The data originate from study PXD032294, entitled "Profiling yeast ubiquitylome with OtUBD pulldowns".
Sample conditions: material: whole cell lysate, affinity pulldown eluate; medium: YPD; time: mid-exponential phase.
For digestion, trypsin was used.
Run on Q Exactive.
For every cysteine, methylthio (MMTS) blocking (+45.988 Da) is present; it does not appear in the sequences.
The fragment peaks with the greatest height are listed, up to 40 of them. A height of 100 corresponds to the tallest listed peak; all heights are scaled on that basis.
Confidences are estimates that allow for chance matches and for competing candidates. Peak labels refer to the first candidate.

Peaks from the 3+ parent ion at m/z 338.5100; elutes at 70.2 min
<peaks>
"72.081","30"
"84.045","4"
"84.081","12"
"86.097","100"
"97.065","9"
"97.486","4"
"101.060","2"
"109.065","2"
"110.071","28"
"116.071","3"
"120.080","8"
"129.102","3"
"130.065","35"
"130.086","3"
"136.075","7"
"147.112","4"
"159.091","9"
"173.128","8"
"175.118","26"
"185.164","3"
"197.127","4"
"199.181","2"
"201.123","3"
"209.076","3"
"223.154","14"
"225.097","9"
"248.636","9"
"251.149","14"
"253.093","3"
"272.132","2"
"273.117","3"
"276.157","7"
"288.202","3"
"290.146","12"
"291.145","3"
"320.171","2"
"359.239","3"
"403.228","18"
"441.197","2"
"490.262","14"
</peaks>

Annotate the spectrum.
y1 +R	175.118
y2 +D	290.146
y3 +I	403.228
y4 +S	490.262
b2 +HI	251.149
y2-H2O	272.132
y2-NH3	273.117
b3-H2O	320.171
a2	223.154
int(IS-CO)	173.128
int(IS)	201.123
immonium L/I	86.097
immonium H	110.071
immonium W	159.091

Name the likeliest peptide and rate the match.
  HISWSIDR: 99%

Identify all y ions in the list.
y1, y2, y3 and y4.